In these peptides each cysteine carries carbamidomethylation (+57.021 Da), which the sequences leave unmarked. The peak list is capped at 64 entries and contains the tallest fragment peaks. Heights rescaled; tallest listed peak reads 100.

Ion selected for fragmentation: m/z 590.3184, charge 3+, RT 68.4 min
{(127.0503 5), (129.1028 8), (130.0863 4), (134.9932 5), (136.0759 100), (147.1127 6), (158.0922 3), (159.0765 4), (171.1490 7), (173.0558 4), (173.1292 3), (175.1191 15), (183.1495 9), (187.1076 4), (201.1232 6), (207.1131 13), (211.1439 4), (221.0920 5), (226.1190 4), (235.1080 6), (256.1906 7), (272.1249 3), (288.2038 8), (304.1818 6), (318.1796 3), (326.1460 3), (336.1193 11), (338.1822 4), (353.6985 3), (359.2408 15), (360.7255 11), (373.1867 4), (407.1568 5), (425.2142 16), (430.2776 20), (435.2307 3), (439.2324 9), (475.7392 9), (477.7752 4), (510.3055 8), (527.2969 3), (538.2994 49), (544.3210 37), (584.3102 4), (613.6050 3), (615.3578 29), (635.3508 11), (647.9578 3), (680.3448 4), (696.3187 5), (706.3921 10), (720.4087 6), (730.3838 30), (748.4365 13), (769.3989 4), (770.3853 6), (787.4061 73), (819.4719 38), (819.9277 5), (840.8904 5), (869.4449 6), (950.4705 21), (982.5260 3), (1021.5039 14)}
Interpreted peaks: y1 +R 175.1191, y2 +L 288.2038, y3 +A 359.2408, y4 +A 430.2776, y5 +N 544.3210, y6 +A 615.3578, y7 +D 730.3838, y8 +G 787.4061, y9 +Y 950.4705, y9++ 475.7392, y10 +A 1021.5039, b2 +IS 201.1232, b4 +TH 439.2324, b5 +V 538.2994, b6 +P 635.3508, b6++ 318.1796, b7 +I 748.4365, b8 +A 819.4719, y1-NH3 158.0922, y5-NH3 527.2969, y8-H2O 769.3989, y8-NH3 770.3853, a2 173.1292, a5 510.3055, precursor-H2O+++ 584.3102, int. GD 173.0558, int. PI-CO 183.1495, int. AY-CO 207.1131, int. PI 211.1439, int. YG 221.0920, int. AY 235.1080, int. STH 326.1460, int. YGD 336.1193, int. THV 338.1822, int. AYGD 407.1568, int. STHV 425.2142, Y immonium 136.0759
Hits: {"ISTHVPIAYGDANAALR": "99%"}
Elemental formula: C78H125N23O24; Cleavages seen: 14 of 16; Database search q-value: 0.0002; Protein match: Ubiquitin carboxyl-terminal hydrolase (WBGene00101378, A0A2A6BDF4); Protein's organism: Pristionchus pacificus; Measured neutral mass: 1767.933 Da; Residues whose order the peaks leave open: I1-S2, T3-H4

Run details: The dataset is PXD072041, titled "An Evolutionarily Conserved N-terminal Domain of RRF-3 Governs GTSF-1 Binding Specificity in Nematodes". The study covers Caenorhabditis briggsae and Pristionchus pacificus. Sample details: material: whole animals (gravid adults); genotype: wild type; treatment: IgG control (rabbit IgG); time: adult; extract: immunoprecipitation. The protease here was trypsin. Instrument = Q Exactive Plus; fragmentation = HCD.